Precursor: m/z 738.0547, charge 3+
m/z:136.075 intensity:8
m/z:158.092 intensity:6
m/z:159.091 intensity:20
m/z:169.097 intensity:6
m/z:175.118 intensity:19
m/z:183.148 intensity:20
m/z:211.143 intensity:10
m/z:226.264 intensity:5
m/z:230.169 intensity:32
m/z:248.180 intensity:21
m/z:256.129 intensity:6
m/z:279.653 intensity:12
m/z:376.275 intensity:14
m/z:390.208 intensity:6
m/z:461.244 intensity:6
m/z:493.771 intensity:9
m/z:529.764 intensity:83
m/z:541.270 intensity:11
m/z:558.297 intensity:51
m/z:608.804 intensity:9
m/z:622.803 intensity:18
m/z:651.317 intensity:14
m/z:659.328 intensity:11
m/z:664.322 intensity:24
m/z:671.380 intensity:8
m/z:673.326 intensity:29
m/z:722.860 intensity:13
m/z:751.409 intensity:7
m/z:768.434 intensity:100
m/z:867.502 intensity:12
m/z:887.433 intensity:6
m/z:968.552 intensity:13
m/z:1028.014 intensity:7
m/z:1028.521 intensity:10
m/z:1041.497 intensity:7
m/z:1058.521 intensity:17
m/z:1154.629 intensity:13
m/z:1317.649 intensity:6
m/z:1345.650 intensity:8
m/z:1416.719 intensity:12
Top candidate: (+229.16)-TRPAC(+57.02)QDWTVPLPASAGR [very high]
PTMs: a TMT 6/10/11-plex tag on the N-terminus and carbamidomethylation on C5
Chemical formula: C93[13C]4H155N28[15N]O28S
Calculated monoisotopic mass: 2211.1422 Da
Bond coverage: 9 of 17
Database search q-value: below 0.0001
Species: Homo sapiens
Order not fixed by the main ion series: T1-D7, S15-G17
Labelled peaks: 768.434 (y8), 529.764 (b7++), 558.297 (y6), 230.169 (intact tag), 673.326 (b9++), 664.322 (b9-H2O++), 159.091 (Imm-W), 183.148 (internal-PL-CO), 175.118 (y1), 622.803 (b8++), 1058.521 (b7), 1154.629 (y11), 722.860 (b10++), 968.552 (y10), 867.502 (y9), 279.653 (y6++), 541.270 (y6-NH3), 211.143 (internal-PL), 671.380 (y7), 1345.650 (b9), 1041.497 (b7-NH3), 751.409 (y8-NH3), 158.092 (y1-NH3), 1317.649 (a9), 256.129 (internal-PAS), 169.097 (internal-PA), 461.244 (y5), 390.208 (y4)

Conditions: The sample was obtained from Homo sapiens. The digest was prepared with trypsin. Acquisition: HCD on Orbitrap Fusion.